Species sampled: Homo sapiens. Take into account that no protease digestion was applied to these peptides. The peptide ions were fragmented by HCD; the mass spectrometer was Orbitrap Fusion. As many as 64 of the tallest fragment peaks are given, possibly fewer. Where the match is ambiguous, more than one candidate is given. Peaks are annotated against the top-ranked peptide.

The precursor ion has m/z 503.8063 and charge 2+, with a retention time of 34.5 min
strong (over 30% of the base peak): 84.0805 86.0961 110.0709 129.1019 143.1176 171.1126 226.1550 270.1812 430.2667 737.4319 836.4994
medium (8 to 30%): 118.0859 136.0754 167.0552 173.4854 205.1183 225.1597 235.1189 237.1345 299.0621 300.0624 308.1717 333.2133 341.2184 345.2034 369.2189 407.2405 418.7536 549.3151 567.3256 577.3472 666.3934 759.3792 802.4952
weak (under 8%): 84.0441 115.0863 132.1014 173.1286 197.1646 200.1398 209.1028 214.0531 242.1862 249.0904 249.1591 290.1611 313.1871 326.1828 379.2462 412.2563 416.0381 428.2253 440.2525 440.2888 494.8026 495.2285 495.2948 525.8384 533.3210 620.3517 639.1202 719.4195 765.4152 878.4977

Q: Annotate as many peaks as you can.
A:
ion	m/z
a2	143.1176
imm H	110.0709
imm L/I	86.0961
y7	737.4319
b2	171.1126
y4	430.2667
imm K-NH3	84.0805
internal PK	226.1550
y8	836.4994
b3	270.1812
internal AVH	308.1717
y6	666.3934
y8²⁺	418.7536
y5	567.3256
y5-H2O	549.3151
b4	341.2184
y2	205.1183
internal HP	235.1189
internal VAVH	407.2405
b6	577.3472
y1	118.0859
y3	333.2133
b8	802.4952
internal VH	237.1345
y7²⁺	369.2189
internal PKS	313.1871
y4-H2O	412.2563
y7-H2O	719.4195
b5	440.2888
prec-H2O²⁺	494.8026
prec-NH3²⁺	495.2948
a3	242.1862

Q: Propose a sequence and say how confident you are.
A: GLVAVHPKSV
Match probability: 99%

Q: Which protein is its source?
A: ATP-dependent DNA/RNA helicase DHX36 (DHX36, Q9H2U1), residues 865 to 874.

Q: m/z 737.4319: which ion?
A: The signal at m/z 737.4319 is annotated y7: the last 7 residues (AVHPKSV), charge 1+.

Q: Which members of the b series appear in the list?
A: b2, b3, b4, b5, b6 and b8.

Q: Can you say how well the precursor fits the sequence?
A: Expected m/z 503.8058; deviation +0.9 ppm.